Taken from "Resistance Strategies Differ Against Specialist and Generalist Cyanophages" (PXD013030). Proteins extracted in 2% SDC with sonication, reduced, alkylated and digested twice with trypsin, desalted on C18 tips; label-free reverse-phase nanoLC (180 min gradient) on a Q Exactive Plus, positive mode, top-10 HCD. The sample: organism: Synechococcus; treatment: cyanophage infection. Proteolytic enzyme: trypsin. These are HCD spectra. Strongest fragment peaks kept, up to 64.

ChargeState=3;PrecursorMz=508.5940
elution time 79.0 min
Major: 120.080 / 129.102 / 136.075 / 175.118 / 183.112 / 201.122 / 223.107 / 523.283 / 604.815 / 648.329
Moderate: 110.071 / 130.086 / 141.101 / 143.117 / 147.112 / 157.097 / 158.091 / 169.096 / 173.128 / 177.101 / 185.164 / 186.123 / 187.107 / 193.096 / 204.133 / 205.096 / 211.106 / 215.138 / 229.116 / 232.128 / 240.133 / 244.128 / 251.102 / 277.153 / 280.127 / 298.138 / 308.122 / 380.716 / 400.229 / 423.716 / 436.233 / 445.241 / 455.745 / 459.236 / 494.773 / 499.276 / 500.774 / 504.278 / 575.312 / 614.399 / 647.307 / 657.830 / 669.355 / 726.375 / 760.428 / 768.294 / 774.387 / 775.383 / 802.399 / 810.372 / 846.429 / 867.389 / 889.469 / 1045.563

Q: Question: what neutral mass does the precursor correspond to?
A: 1522.760 Da; that is (m/z − 1.00728) times 3.

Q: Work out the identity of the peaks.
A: 147.11: y1+, 504.28: y5+, 575.31: y6+, 760.43: y7+, 380.72: y7++, 889.47: y8+, 445.24: y8++, 494.77: y9++, 1045.56: y10+, 523.28: y10++, 604.82: y11++, 648.33: y12++, 229.12: b2+, 129.10: y1-H2O+, 130.09: y1-NH3+, 244.13: y5-NH3++, 436.23: y8-H2O++, 211.11: b2-H2O+, 298.14: b3-H2O+, 201.12: a2+, 157.10: GV internal, 169.10: VS-H2O internal, 187.11: VS internal, 223.11: SY-CO internal, 251.10: SY internal, 308.12: SYG internal, 136.08: immonium Y

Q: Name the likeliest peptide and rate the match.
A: EVSYGVEK[Carbamidomethyl]AGSNVK
Certainty: highly likely
Runners-up: none

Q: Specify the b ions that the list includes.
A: b2.

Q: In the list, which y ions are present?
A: y1, y5, y6, y7, y8, y9, y10, y11 and y12.

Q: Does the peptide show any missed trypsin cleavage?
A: No.

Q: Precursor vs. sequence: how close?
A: Theory gives m/z 508.5949; the error is then -1.7 ppm.